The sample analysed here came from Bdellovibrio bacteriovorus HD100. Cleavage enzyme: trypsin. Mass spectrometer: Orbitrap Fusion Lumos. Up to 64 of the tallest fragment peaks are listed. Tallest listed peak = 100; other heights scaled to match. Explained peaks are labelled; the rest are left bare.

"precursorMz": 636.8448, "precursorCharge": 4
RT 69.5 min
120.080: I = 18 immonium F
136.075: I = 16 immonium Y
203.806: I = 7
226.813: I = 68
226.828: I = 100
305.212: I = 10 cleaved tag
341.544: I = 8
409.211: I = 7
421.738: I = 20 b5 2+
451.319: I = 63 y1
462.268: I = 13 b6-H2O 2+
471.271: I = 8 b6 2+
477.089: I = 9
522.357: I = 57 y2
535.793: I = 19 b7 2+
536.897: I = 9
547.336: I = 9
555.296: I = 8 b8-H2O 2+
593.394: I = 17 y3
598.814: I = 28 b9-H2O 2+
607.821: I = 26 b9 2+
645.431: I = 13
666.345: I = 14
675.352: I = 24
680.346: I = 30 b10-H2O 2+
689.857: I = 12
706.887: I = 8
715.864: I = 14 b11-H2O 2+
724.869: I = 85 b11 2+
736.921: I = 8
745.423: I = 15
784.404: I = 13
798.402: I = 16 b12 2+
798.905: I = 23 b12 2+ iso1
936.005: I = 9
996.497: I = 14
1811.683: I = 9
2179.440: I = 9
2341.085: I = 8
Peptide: [+304.2071]-AIDHTVEGSYAFVGAEAAK[+304.2071] (0.99)
PTMs: a TMTpro tag on the N-terminus and a TMTpro tag on K19 | Molecular formula: C102[13C]14H180N24[15N]4O35 | Calculated mass: 2543.3517 Da | Share of listed intensity explained: 56% | Source protein: Ribonuclease Y 1 (rny1, Q6MNQ3) | Species: Bdellovibrio bacteriovorus